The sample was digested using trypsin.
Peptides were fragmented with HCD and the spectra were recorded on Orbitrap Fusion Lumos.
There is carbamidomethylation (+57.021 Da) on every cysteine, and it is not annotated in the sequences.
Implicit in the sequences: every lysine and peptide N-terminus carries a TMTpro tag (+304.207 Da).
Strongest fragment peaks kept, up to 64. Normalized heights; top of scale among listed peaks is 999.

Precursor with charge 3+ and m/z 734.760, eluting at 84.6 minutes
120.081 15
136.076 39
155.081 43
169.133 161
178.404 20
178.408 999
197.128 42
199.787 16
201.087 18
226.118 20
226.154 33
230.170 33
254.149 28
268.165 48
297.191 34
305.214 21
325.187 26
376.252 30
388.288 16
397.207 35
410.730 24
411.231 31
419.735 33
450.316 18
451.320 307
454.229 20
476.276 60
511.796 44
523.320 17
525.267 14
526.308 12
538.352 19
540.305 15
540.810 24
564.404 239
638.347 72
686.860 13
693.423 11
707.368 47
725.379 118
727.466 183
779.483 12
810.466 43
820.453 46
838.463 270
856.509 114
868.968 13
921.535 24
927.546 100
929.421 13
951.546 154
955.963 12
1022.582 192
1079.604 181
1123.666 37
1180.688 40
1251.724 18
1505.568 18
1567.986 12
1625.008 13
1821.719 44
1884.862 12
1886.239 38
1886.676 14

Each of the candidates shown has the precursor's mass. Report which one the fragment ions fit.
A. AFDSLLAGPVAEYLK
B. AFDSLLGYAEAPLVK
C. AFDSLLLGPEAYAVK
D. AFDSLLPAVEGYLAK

Answer: A
For the b and y ions, the match counts are 16 for A, 8 for B, 8 for C and 8 for D.

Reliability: 99%
Interpreted peaks: 451.320 -> y1, 838.463 -> b5, 564.404 -> y2, 1022.582 -> b7, 727.466 -> y3, 1079.604 -> b8, 169.133 -> internal PV-CO, 951.546 -> b6, 725.379 -> b4, 856.509 -> y4, 927.546 -> y5, 638.347 -> b3, 268.165 -> internal PVA, 707.368 -> b4-H2O, 820.453 -> b5-H2O, 155.081 -> internal GP, 810.466 -> a5, 197.128 -> internal PV, 1180.688 -> y8, 136.076 -> immonium Y, 1123.666 -> y7, 397.207 -> internal PVAE, 376.252 -> b1, 254.149 -> internal GPV, 325.187 -> internal AGPV, 305.214 -> intact tag, 226.118 -> internal AGP, 1251.724 -> y9, 201.087 -> internal AE, 523.320 -> b2, 120.081 -> immonium F